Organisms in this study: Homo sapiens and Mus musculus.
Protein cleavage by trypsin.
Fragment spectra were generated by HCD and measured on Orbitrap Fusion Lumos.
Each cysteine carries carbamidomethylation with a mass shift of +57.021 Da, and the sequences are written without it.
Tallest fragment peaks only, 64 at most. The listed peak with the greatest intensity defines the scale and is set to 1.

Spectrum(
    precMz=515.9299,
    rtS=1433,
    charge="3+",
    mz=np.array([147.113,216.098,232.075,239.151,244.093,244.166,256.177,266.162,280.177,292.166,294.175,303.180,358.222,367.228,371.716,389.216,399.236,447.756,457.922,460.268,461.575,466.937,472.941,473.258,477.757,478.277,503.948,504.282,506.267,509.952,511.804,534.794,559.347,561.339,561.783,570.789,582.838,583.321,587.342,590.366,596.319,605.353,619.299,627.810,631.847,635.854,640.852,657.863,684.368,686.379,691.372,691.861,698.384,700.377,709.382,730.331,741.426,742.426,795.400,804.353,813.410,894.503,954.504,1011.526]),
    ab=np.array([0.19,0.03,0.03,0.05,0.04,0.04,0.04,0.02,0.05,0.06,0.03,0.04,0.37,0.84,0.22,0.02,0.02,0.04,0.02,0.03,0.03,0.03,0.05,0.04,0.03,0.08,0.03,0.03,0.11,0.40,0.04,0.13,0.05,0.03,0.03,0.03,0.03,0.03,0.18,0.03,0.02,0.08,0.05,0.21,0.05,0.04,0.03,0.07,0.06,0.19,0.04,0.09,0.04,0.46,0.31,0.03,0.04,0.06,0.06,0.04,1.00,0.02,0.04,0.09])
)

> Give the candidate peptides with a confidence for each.
YKNEGPDYRLYK (0.99)

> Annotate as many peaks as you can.
ion	m/z
y1	147.113
y5	742.426
y5++	371.716
y7	954.504
y7++	477.757
y8	1011.526
y8++	506.267
y9++	570.789
y10++	627.810
y11++	691.861
y11+++	461.575
b2	292.166
b7	804.353
y9-H2O++	561.783
y10-NH3++	619.299